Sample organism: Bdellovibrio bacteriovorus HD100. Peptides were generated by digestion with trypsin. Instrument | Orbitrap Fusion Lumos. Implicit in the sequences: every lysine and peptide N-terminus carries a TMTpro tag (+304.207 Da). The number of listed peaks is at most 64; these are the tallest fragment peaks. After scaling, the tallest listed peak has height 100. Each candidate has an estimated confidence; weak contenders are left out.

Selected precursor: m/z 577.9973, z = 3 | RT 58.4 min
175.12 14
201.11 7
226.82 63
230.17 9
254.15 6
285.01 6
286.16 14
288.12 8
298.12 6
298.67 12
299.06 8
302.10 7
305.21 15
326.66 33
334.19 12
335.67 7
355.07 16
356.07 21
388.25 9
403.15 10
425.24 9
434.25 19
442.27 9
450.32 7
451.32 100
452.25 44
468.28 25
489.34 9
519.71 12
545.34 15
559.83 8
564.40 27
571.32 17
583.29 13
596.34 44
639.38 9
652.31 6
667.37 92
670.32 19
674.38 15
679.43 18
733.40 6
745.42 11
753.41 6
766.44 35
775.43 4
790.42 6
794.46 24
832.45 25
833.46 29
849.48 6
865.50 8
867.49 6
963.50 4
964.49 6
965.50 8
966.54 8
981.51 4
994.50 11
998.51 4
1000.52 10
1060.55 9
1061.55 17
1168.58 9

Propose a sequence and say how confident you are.
1) YQAVTADDIK: 0.99

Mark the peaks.
ion	m/z
internal TAD	288.12
internal ADD	302.10
tag ion	305.21
internal TADD	403.15
y1	451.32
b1	468.28
y2	564.40
b2	596.34
a3	639.38
b3	667.37
y3	679.43
b4	766.44
y4	794.46
b5-H2O	849.48
y5	865.50
b5	867.49
y6	966.54
b8	1168.58
Apparently also in the isolation window: M[Oxidation]MSPMSAEATVVR, charge 3, m/z 577.29; its peaks: y1 175.12, y5 545.34, b2 583.29, b3 670.32, y6 674.38, y7 745.42, y8 832.45, y9 963.50, y10 1060.55